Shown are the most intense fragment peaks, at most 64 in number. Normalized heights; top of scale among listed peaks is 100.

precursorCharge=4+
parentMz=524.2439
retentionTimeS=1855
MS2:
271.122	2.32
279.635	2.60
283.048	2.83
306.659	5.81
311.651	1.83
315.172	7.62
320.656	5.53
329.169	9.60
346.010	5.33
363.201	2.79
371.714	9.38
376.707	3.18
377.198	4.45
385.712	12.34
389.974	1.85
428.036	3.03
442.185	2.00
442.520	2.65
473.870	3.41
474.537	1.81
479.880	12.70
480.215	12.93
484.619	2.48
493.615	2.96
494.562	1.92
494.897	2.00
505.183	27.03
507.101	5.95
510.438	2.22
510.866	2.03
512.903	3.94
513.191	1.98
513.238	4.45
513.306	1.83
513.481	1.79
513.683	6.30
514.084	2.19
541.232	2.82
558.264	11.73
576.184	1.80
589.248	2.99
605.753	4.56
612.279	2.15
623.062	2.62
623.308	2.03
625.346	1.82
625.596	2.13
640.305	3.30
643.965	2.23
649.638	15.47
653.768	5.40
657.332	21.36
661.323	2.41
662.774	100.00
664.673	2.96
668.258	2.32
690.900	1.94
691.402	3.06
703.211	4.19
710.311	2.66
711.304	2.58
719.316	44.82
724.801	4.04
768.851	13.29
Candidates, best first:
#1 TRDGQVINETSQHHDDLE (0.90)
Formula: C84H132N28O35
Calculated monoisotopic mass: 2092.9410 Da
Share of listed intensity explained: 67%
Cleavages seen: 6 of 17
Protein: Vimentin (VIM, P08670)
Protein's organism: Homo sapiens
Assigned peaks: 271.122 = b_5-17(2+), 279.635 = b_5(2+), 320.656 = b_6-17(2+), 329.169 = b_6(2+), 376.707 = b_7-18(2+), 377.198 = b_7-17(2+), 385.712 = b_7(2+), 442.185 = y_11(3+), 442.520 = y_11(3+) M+1, 479.880 = y_12(3+), 480.215 = y_12(3+) M+1, 512.903 = y_13(3+), 513.238 = y_13(3+) M+1, 541.232 = y_9(2+), 558.264 = b_5, 605.753 = y_10(2+), 640.305 = b_6-17, 649.638 = b_17(3+), 653.768 = y_11-18(2+), 657.332 = b_6, 662.774 = y_11(2+), 710.311 = y_12-18(2+), 719.316 = y_12(2+), 768.851 = y_13(2+)

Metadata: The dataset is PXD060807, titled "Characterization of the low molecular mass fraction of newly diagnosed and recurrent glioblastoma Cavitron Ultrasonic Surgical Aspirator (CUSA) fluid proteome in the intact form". Species of origin: Homo sapiens. Pilot peptidomic study of the low molecular mass (<10 kDa) fraction of ultrasonic surgical aspirator (CUSA) fluid from newly diagnosed and recurrent glioblastoma. Fluid was pooled by tumor state and collection zone: tumor core, the 5-ALA fluorescent periphery and the non-fluorescent periphery. Each of the six pools was analysed intact by LC-MS in technical triplicate. Experimental condition: material: CUSA fluid from tumor core; clinical group: newly diagnosed glioblastoma; extract: <10 kDa filtrate, intact peptides (FASP); pooling: pooled across patients. These are peptides measured without any protease digest. Instrument for these spectra: LTQ Orbitrap Elite.